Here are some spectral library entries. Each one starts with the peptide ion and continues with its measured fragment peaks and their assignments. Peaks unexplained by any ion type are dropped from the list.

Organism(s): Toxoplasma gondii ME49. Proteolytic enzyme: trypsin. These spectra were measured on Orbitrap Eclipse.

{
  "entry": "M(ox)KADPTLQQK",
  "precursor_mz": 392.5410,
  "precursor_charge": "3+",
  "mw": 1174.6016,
  "mz": [84.04,84.08,86.10,101.07,129.10,130.09,147.11,212.14,242.15,257.12,257.16,258.14,275.17,276.14,347.17,385.22,386.20,398.20,403.23,462.20,516.31,617.36,642.29,660.30,696.41],
  "intensity": [151,342,322,147,568,174,225,147,187,142,310,500,378,173,159,572,750,252,210,1000,734,185,231,130,112],
  "label": ["immonium Q-NH3","immonium K-NH3","immonium L/I","immonium Q","y1-H2O","y1-NH3","y1","b2-CH4SO","internal LQ","internal QQ","y2-H2O","y2-NH3","y2","b2","b3","y3-H2O","y3-NH3","b4-CH4SO","y3","b4","y4","y5","b6-H2O","b6","y6-H2O"]
}
Probability: 99%